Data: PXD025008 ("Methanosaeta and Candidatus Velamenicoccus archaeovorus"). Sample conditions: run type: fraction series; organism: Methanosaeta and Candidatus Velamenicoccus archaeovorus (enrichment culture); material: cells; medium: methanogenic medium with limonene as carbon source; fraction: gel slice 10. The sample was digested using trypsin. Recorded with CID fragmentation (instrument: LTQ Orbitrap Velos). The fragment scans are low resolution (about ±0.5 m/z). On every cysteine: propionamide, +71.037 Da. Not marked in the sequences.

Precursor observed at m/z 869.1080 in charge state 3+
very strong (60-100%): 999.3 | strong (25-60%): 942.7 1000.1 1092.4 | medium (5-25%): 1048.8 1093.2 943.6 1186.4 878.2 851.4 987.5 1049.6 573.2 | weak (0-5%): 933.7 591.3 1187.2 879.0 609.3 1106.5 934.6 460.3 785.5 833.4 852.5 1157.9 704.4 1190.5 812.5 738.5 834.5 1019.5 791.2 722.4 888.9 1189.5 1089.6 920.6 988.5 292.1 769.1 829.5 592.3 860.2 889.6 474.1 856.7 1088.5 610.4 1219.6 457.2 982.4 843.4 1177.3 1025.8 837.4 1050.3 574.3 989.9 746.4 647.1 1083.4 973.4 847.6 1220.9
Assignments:
m/z 999.3: y18(2+)
m/z 942.7: y17(2+)
m/z 1092.4: y20(2+)
m/z 1048.8: y19(2+)
m/z 1186.4: y22(2+)
m/z 878.2: y16(2+)
m/z 851.4: b8
m/z 591.3: b6-H2O
m/z 609.3: b6
m/z 1106.5: b11
m/z 833.4: b8-H2O
m/z 852.5: b8 M+1
m/z 1157.9: y21(2+)
m/z 704.4: b7-H2O
m/z 722.4: b7
m/z 292.1: b3
m/z 592.3: b6-H2O M+1
m/z 610.4: b6 M+1
Leading candidate: SFGMSVIEPGTTAVQLPTKEDLER - probable
Modified residues: none
Theoretical neutral mass: 2604.3105 Da
Share of listed intensity explained: 61%
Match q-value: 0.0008
Precursor neutral mass: 2604.302 Da
Order not shown by the fragments: S1-F2, P9-T11, T12-R24